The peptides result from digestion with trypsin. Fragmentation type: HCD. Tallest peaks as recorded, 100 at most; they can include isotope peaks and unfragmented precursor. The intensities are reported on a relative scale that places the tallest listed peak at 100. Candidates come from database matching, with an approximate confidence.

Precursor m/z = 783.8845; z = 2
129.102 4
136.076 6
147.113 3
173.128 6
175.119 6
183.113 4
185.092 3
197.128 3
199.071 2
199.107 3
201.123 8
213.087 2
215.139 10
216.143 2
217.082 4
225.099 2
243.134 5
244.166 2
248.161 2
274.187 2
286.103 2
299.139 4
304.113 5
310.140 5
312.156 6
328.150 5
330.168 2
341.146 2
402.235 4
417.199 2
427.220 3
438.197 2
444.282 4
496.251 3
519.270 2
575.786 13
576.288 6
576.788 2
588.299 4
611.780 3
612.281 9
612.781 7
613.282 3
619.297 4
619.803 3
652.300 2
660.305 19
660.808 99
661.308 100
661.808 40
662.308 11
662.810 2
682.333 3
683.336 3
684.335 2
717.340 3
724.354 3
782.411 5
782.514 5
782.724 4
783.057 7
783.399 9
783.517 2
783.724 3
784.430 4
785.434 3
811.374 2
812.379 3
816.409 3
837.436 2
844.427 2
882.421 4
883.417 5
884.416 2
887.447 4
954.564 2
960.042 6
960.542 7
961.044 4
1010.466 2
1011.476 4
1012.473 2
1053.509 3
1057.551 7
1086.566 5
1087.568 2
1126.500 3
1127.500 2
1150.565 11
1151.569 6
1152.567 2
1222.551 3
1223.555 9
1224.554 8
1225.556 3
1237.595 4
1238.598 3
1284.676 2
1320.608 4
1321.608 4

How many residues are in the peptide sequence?
It contains 14 residues.

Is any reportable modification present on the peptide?
Yes. Modification(s): oxidation on M9.

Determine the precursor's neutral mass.
1565.754 Da, the result of (m/z minus 1.00728) times 2.

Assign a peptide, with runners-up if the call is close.
ISESPSEIM(ox)ESLTK, 0.99

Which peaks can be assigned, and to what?
129.10 = y1-H2O, 147.11 = y1, 173.13 = a2, 183.11 = b2-H2O, 201.12 = b2, 248.16 = y2, 312.16 = b3-H2O, 330.17 = b3, 417.20 = b4, 575.79 = y10^2, 576.29 = y10^2 13C, 576.79 = y10^2 13C2, 619.30 = y11^2, 619.80 = y11^2 13C, 724.35 = y6, 837.44 = y7, 1053.51 = y9, 1086.57 = y10-CH4SO, 1087.57 = y10-CH4SO 13C, 1150.57 = y10, 1151.57 = y10 13C, 1152.57 = y10 13C2, 1237.60 = y11, 1238.60 = y11 13C